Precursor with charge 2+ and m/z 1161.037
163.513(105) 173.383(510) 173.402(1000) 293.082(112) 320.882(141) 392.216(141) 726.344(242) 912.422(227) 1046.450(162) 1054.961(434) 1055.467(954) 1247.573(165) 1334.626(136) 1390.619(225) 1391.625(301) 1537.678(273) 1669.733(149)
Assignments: y4 at 392.216; y8 at 726.344; y9 at 912.422; y14 at 1390.619; y15 at 1537.678; y21^2+ at 1054.961; y21-NH3^2+ at 1046.450; y21^2+ isotope at 1055.467; y14 isotope at 1391.625
Best match: VLPTGGQMFGSGNYWGGGYSSAK
Est. probability: 90%
Next best: nothing close
Mods: none | Elemental formula: C104H149N27O32S | Calculated monoisotopic mass: 2320.0583 Da | From protein: Bacterial extracellular solute-binding protein (FEAC_02050, A0A0D8FX36) | Residues: 517-539 | Taxon: Ferrimicrobium acidiphilum | Precursor neutral mass: 2320.059 Da | Cleavage: one end was not made by the enzyme | Order not shown by the fragments: V1-L2, P3-M8, G10-Y14, G16-Y19, S20-K23

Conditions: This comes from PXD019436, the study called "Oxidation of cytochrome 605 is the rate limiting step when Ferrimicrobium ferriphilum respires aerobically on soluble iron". Origin (species): Ferrimicrobium acidiphilum DSM 19497. Conditions of this sample: run type: fraction series; strain: DSM 19497; material: cells; fraction: basic reverse phase fraction 04. Protease used: trypsin. MS2 spectra: HCD, acquired on Orbitrap Fusion.